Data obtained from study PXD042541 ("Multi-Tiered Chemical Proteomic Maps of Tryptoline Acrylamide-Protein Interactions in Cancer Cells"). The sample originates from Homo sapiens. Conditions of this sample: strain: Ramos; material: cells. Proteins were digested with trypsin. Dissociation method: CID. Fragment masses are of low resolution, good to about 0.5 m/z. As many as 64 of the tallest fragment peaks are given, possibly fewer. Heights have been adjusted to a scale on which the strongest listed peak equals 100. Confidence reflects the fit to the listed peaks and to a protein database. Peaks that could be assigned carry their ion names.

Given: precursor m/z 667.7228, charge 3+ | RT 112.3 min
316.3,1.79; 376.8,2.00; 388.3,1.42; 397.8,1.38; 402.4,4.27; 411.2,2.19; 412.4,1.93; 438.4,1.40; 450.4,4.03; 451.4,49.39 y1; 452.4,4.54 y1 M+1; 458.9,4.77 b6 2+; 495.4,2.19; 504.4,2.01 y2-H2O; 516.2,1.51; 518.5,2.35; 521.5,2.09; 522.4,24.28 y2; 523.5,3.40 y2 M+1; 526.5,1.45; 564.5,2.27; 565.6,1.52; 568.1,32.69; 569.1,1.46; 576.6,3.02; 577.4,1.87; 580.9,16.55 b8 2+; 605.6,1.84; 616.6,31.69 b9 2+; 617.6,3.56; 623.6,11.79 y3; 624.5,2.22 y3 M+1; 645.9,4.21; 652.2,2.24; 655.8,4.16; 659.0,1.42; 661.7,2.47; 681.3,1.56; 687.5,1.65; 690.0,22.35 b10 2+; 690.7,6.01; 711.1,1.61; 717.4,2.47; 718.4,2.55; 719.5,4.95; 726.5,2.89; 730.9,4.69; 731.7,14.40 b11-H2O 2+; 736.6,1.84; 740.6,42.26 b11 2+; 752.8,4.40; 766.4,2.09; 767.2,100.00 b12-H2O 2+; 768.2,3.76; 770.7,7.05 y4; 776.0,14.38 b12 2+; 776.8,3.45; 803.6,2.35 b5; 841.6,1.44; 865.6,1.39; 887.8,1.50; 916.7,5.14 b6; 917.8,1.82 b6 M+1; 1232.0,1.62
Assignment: (tmtpro)-SANILLDEAFTAK(tmtpro) 0.99
Modified residues: a TMTpro tag on the N-terminus and a TMTpro tag on K13 | Calculated monoisotopic mass: 2000.1439 Da | Cleavages seen: 7 of 12 | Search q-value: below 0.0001 | Protein match: Interleukin-1 receptor-associated kinase 4 (IRAK4, Q9NWZ3) | Residues: 314-326 | Residues the ladder does not order: S1-L5, D7-E8